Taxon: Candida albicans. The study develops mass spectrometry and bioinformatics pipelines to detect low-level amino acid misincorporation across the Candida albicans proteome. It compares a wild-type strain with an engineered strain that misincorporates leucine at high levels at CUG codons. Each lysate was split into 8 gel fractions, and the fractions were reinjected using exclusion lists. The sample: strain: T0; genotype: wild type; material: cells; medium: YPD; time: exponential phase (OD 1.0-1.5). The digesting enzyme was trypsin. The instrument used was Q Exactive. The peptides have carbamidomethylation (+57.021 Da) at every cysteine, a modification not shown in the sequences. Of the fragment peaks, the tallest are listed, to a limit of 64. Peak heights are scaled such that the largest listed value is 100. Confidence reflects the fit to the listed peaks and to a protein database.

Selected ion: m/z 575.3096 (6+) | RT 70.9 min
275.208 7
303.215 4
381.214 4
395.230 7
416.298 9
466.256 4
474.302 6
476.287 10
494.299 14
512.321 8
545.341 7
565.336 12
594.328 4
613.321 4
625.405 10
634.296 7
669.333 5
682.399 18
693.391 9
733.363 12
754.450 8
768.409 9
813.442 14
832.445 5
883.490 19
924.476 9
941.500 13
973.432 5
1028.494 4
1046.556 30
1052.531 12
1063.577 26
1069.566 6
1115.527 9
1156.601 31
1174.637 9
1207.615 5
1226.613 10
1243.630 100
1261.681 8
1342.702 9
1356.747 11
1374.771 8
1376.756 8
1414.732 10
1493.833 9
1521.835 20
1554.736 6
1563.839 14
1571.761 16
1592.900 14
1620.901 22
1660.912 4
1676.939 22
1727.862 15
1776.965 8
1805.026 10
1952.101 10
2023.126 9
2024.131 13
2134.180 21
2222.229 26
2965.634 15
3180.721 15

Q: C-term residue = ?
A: Lysine (K).

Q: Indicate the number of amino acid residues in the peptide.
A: A total of 29 residues.

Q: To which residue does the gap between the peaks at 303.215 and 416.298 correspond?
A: Difference 113.083, in line with leucine or isoleucine (L/I) (residue mass 113.084).

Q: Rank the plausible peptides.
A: LRELLEEYKSIFVVGVDNVSSQQMHEIRK
Match confidence: confident, 99%
Other contenders: none

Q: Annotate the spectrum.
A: 303.215 [y2+] | 416.298 [y3+] | 476.287 [int(KSIF)] | 512.321 [b4+] | 545.341 [y4+] | 625.405 [b5+] | 682.399 [y5+] | 754.450 [b6+] | 813.442 [y6+] | 883.490 [b7+] | 924.476 [y7-NH3+] | 941.500 [y7+] | 1046.556 [b8+] | 1052.531 [y8-NH3+] | 1069.566 [y8+] | 1156.601 [y9+] | 1174.637 [b9+] | 1226.613 [y10-NH3+] | 1243.630 [y10+] | 1261.681 [b10+] | 1342.702 [y11+] | 1356.747 [b11-H2O+] | 1374.771 [b11+] | 1493.833 [a12+] | 1521.835 [b12+] | 1554.736 [y13-NH3+] | 1571.761 [y13+] | 1592.900 [a13+] | 1620.901 [b13+] | 1727.862 [y15+]

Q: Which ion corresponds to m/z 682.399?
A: You are looking at y5+ at m/z 682.399, which corresponds to the last 5 residues (HEIRK), charge 1+.

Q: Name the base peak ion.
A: The signal at m/z 1243.630 corresponds to y10+, namely the last 10 residues (SSQQMHEIRK), charge 1+.

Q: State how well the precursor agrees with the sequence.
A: The error is +3.2 ppm relative to the theoretical m/z of 575.3077.